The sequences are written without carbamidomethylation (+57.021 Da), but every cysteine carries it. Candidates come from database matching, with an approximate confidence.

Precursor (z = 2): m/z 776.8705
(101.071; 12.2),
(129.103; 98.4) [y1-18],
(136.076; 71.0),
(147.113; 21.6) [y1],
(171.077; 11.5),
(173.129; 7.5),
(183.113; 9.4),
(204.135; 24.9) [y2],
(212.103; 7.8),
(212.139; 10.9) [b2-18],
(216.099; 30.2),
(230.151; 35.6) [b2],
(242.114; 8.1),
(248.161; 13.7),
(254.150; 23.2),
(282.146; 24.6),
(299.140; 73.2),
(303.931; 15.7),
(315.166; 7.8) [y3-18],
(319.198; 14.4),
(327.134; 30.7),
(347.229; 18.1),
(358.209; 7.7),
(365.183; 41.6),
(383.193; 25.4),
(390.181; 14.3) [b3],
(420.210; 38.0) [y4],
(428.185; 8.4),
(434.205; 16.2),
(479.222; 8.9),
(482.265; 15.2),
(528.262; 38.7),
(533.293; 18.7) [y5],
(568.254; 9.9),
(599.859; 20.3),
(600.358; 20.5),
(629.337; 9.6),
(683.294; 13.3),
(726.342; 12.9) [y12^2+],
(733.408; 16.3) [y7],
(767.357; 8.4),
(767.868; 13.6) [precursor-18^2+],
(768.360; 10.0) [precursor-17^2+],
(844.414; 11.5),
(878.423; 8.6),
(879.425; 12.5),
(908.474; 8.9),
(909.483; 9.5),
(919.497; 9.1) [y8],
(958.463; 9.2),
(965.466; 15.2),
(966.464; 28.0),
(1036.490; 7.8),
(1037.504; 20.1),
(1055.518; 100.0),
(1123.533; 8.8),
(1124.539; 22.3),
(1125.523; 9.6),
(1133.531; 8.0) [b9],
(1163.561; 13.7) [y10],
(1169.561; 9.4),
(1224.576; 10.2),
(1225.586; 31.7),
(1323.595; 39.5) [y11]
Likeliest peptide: TKCDEWSIISEGK, probability 99%
PTMs: only the fixed ones; Mass error: +1.6 ppm; Backbone bonds with an ion: 9 of 12; Precursor neutral mass: 1551.726 Da
Probable second peptide in the scan: YYTSASGDEMVSLK/2 at m/z 775.86, with b2 327.134, y3 347.229, b3 428.185, y9 965.466, y11 1123.533, y12 1224.576

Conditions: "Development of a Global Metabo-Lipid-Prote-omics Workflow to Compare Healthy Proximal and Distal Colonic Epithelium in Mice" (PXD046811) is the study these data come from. This one is from Mus musculus. Conditions of this sample: genotype: wild type; health: healthy. Proteins were subjected to digestion with trypsin. MS/MS on Q Exactive HF-X, fragmentation by HCD.